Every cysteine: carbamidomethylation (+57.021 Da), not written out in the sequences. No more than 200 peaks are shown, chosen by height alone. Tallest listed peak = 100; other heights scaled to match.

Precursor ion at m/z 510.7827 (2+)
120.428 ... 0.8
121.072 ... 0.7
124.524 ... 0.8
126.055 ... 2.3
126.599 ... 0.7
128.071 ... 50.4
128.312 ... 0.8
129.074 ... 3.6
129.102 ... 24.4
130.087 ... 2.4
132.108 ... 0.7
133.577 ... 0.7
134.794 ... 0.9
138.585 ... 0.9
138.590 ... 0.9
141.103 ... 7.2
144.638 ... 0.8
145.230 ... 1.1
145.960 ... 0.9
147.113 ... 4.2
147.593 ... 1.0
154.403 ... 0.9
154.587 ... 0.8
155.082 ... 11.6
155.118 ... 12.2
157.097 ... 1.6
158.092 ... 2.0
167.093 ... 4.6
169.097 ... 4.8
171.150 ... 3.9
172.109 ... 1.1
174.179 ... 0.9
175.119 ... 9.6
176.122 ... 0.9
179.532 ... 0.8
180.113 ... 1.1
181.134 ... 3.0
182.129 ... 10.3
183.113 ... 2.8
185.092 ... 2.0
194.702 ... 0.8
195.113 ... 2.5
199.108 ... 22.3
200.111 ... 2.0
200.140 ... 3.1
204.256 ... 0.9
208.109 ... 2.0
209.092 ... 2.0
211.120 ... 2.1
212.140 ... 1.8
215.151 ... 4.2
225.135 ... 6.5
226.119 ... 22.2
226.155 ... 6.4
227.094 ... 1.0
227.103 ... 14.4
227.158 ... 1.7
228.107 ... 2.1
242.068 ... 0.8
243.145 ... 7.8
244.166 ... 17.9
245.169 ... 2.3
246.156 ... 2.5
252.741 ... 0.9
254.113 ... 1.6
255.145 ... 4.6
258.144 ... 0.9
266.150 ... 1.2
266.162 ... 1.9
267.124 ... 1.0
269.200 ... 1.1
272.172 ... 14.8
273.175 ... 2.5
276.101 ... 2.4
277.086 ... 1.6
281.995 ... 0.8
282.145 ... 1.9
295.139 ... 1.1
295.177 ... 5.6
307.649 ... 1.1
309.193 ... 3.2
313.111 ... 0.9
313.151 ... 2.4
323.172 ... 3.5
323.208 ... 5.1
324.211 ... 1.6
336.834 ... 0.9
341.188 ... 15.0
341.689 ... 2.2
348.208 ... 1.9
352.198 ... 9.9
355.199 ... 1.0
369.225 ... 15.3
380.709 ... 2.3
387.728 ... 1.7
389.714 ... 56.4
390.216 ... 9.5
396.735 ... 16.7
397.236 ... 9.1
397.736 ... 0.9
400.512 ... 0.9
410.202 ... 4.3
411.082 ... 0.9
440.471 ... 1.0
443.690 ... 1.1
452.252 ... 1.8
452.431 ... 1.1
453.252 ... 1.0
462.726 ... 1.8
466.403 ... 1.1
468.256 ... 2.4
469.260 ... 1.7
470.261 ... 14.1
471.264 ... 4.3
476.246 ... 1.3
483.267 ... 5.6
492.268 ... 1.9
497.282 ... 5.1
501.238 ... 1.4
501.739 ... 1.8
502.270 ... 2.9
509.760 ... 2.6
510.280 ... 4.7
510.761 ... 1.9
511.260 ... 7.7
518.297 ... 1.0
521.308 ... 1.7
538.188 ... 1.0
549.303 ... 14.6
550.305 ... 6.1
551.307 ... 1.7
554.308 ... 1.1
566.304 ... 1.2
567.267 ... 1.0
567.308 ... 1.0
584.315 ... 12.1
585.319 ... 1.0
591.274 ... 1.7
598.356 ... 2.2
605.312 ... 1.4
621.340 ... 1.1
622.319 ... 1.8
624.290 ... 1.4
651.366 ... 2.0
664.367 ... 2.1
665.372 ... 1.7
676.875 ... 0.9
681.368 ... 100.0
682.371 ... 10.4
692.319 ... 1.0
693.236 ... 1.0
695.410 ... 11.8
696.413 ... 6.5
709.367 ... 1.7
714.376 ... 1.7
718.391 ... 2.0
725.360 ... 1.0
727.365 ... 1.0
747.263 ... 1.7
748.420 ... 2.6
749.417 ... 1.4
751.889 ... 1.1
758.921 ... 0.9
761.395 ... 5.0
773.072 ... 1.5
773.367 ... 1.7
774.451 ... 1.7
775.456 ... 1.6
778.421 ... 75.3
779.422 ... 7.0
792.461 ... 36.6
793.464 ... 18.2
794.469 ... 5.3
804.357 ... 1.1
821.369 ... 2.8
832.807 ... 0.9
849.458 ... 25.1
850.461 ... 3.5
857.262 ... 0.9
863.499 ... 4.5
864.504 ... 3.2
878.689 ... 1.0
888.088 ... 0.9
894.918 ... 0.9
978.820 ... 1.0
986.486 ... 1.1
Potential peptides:
1. (+43.01)-KAPPSQPPR (0.99)
PTMs: carbamylation on the N-terminus
Calculated mass: 1019.5512 Da
Share of listed intensity explained: 47%
Cleavages seen: 8 of 8
Precursor neutral mass: 1019.551 Da
Residues whose order the peaks leave open: none
Peak labels: AP-CO internal 141.103; PS-CO internal 157.097; y1-NH3 158.092; AP internal 169.097; b1 172.109; y1 175.119; y1 isotope 176.122; PS internal 185.092; PP internal 195.113; a2 215.151; b2-H2O 225.135; b2-NH3 226.119; b2 243.145; y2-NH3 255.145; APP internal 266.150; y2 272.172; y2 isotope 273.175; PPS internal 282.145; PSQ-H2O internal 295.139; PSQ internal 313.151; b3-NH3 323.172; y6++ 341.188; y6++ isotope 341.689; y3-NH3 352.198; y3 369.225; y7-H2O++ 380.709; y7++ 389.714; y7++ isotope 390.216; PPSQ internal 410.202; y4 497.282; prec-NH3++ 502.270; y5-H2O 566.304; y5 584.315; y5 isotope 585.319; y6 681.368; y6 isotope 682.371; y7-NH3 761.395; y7 778.421; y7 isotope 779.422; y8 849.458; y8 isotope 850.461

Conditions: Material from Homo sapiens was analysed. Sample conditions: clinical group: histologically normal; time: fetal; material: brain; extract: basic reversed-phase peptide fractionation; method: basic reversed-phase fractionation, LTQ Orbitrap Elite; fraction: 03. Proteins were subjected to digestion with trypsin. Fragmentation | HCD.